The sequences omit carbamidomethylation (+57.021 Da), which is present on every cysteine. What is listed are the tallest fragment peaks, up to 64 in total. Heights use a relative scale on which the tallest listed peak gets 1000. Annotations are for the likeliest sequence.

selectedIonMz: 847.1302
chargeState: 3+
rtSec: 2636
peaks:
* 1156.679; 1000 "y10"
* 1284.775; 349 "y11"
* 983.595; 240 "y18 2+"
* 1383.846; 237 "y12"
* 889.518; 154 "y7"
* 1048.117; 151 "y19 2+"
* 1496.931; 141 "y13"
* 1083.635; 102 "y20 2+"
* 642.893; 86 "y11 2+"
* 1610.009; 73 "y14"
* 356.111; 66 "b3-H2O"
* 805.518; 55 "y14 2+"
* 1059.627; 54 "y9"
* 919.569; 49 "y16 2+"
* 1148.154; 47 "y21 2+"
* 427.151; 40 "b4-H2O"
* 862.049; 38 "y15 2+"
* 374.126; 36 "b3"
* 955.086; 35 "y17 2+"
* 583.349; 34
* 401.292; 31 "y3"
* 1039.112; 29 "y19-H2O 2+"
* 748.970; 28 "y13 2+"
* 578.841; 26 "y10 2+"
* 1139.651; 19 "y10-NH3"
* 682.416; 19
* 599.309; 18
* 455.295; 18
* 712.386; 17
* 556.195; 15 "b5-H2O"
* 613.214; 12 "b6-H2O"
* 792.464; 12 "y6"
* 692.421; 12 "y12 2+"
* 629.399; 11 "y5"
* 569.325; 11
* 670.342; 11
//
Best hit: EDEAEGADILLVKPGLPYLDIIR (0.99)
Modified residues: none
Chemical formula: C115H187N27O37
Precursor error: +4.2 ppm
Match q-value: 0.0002
Residues whose order the peaks leave open: E1-D2, G15-L16, L19-D20, I21-R23

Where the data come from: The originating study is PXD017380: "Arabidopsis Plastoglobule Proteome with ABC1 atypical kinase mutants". Organism: Arabidopsis thaliana. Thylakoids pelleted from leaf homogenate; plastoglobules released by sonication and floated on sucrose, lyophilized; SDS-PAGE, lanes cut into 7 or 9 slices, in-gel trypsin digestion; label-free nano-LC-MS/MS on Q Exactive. The digesting enzyme was trypsin. MS instrument: Q Exactive.